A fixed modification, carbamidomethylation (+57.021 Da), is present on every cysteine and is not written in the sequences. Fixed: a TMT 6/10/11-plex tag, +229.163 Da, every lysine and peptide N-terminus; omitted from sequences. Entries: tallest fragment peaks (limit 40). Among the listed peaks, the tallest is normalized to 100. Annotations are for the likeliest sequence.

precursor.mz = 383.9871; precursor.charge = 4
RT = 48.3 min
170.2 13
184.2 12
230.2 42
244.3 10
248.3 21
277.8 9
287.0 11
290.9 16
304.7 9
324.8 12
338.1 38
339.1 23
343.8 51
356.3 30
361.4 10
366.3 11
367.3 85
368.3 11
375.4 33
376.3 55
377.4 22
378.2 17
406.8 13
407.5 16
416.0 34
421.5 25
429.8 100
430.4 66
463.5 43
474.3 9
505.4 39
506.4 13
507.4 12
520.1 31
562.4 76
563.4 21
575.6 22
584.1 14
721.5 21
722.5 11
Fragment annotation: y1 at 376.3, y2 at 505.4, y3 at 562.4, y4(2+) at 338.1, y5(2+) at 406.8, y6(2+) at 463.5, y7(2+) at 520.1, y8(2+) at 584.1, b1 at 367.3, b1(2+) at 184.2, b2(2+) at 248.3, b3(2+) at 304.7, b4 at 721.5, b4(2+) at 361.4, b5(2+) at 429.8, b7(3+) at 343.8, b1 M+1 at 368.3, y2 M+1 at 506.4, y3 M+1 at 563.4, b4 M+1 at 722.5
Candidate: HQIIHLGEK
How sure: 0.45
Other possibilities: HQLIHLGEK - 0.45; HQIIHLADK - 0.05
Precursor neutral mass: 1531.919 Da

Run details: The biological material was derived from Homo sapiens. Peptides were produced with trypsin as the protease. Mass spectrometer Orbitrap Fusion Lumos, fragmentation CID. Low-resolution MS/MS; allow 0.5 m/z on fragment masses.